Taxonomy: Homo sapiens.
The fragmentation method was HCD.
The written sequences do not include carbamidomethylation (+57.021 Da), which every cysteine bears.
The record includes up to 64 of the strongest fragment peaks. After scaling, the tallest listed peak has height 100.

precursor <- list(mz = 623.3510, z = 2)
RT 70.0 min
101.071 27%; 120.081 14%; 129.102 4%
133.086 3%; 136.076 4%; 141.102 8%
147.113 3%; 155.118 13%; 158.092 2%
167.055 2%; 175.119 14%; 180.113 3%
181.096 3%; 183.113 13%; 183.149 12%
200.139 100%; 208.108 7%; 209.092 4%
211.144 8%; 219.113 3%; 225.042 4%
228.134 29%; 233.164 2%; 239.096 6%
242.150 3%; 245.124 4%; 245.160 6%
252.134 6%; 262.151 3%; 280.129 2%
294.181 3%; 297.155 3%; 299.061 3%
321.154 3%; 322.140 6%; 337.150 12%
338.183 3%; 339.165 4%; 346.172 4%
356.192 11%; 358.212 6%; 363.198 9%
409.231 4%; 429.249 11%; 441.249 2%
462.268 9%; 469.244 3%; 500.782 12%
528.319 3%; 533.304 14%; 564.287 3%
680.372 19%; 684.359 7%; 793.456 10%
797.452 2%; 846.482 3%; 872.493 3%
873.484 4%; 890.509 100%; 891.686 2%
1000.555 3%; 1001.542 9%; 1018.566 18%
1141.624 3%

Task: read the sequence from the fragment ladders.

Precursor record: m/z 623.3510 | charge 2+ | neutral mass 1244.687 Da.

y ions read from the C-terminal end; the starting point is water plus a proton (19.018):
y1 175.119: +156.101 = R
y2 262.151: +87.032 = S
y3 363.198: +101.047 = T
y4 462.268: +99.070 = V
y5 533.304: +71.036 = A
y6 680.372: +147.068 = F
y7 793.456: +113.084 = L/I
y8 890.509: +97.053 = P
y9 1018.566: +128.057 = Q
Gap from the last y ion to MH+: 227.13 = perhaps A + R, or L/I + N, or Q + V (order unknown)

b ions, from the N-terminus, starting at a proton (1.007):
b2 228.134: +227.127 = perhaps A + R, or L/I + N, or Q + V (order unknown)
b3 356.192: +128.058 = Q

Putting the steps together: <gap 227.127>QPLFAVTSR. This is not a full sequence. L stands for leucine or isoleucine, which have the same mass.

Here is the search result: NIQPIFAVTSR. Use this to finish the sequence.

Gap 227.127 -> NI (227.127)
Calculated mass 1244.688 Da; observed 1244.687 Da.

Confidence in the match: 0.99
Fragment assignments:
  101.071 immonium Q
  120.081 immonium F
  158.092 y1-17
  175.119 y1
  183.149 int. PI-28
  200.139 a2
  211.144 int. PI
  219.113 int. FA
  228.134 b2
  242.150 int. IQ
  245.124 y2-17
  262.151 y2
  338.183 b3-18
  339.165 b3-17
  346.172 y3-17
  356.192 b3
  358.212 int. PIF
  363.198 y3
  429.249 int. PIFA
  462.268 y4
  500.782 y9-18^2
  528.319 int. PIFAV
  533.304 y5
  680.372 y6
  793.456 y7
  872.493 y8-18
  873.484 y8-17
  890.509 y8
  1000.555 y9-18
  1001.542 y9-17
  1018.566 y9